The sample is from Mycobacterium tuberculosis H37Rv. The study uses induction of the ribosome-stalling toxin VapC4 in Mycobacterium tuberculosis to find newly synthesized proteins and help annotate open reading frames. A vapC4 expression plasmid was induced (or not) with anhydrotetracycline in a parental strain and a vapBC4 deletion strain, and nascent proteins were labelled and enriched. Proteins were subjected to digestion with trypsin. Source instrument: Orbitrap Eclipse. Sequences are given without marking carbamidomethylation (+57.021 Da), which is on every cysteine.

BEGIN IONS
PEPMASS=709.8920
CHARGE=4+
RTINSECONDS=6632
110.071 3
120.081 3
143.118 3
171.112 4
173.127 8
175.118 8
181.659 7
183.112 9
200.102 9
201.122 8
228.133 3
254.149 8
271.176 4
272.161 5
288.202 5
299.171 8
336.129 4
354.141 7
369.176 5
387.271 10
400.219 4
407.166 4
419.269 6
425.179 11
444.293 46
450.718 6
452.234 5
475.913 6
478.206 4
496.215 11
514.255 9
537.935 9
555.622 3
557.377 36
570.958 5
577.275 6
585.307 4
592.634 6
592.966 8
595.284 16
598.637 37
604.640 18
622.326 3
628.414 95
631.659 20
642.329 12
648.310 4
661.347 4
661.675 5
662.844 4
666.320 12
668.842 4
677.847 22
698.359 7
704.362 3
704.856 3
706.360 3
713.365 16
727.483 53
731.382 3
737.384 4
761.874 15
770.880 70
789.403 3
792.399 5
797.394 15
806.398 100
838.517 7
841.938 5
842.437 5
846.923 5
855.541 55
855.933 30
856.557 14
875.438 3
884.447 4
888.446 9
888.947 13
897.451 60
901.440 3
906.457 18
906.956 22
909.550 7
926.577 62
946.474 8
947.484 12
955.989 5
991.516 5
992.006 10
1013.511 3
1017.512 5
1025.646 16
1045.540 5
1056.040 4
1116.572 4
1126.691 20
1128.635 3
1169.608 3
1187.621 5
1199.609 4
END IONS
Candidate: ESHAAVAPHLGVNAADAVTVAQVAIGVLR [0.99]
Modifications: none
Formula: C124H206N38O38
Calculated mass: 2835.5355 Da
Mass error: +1.2 ppm
Matched intensity: 82%
Bonds covered: 24 of 28
Protein match: Peptidase M20 domain-containing protein 2 (amiB1, L7N690)
Protein positions: 179-207
Species: Mycobacterium tuberculosis
Measured neutral mass: 2835.539 Da
Residues the ladder does not order: E1-H3, P8-H9, G11-V12
Matched peaks:
- 806.398: b(17)(2+)
- 628.414: y(6)
- 770.880: b(16)(2+)
- 926.577: y(9)
- 897.451: b(19)-H2O(2+)
- 855.541: y(8)
- 727.483: y(7)
- 444.293: y(4)
- 557.377: y(5)
- 855.933: b(18)(2+)
- 906.956: b(19)(2+) M+1
- 677.847: b(14)(2+)
- 1126.691: y(11)
- 604.640: b(19)(3+)
- 906.457: b(19)(2+)
- 713.365: b(15)(2+)
- 595.284: b(6)
- 1025.646: y(10)
- 761.874: b(16)-H2O(2+)
- 797.394: b(17)-H2O(2+)
- 947.484: b(20)-NH3(2+)
- 642.329: b(13)(2+)
- 666.320: b(7)
- 496.215: b(5)
- 425.179: b(4)
- 387.271: y(3)
- 537.935: b(17)(3+)
- 200.102: internal AQ
- 514.255: b(16)(3+)
- 183.112: internal VT-H2O
- 173.127: internal VT-CO
- 201.122: internal VT
- 254.149: internal AVT-H2O
- 299.171: internal VAQ
- 175.118: y(1)
- 354.141: b(3)
- 838.517: y(8)-NH3
- 909.550: y(9)-NH3
- 577.275: b(6)-H2O
- 475.913: b(15)(3+)
- 450.718: b(9)(2+)
- 452.234: b(14)(3+)
- 288.202: y(2)
- 846.923: b(18)-H2O(2+)
- 272.161: internal AVT
- 570.958: b(18)(3+)
- 955.989: b(20)(2+)
- 991.516: b(21)(2+)
- 336.129: b(3)-H2O
- 478.206: b(5)-H2O
- 271.176: y(2)-NH3
- 585.307: b(12)(2+)
- 668.842: b(14)-H2O(2+)
- 407.166: b(4)-H2O
- 661.347: b(21)(3+)
- 171.112: internal AV
- 648.310: b(7)-H2O
- 400.219: internal TVAQ
- 143.118: internal AV-CO
- 704.856: b(15)-NH3(2+)
- 110.071: immonium H
- 1013.511: b(10)
- 1169.608: b(12)
- 704.362: b(15)-H2O(2+)
- 228.133: internal QV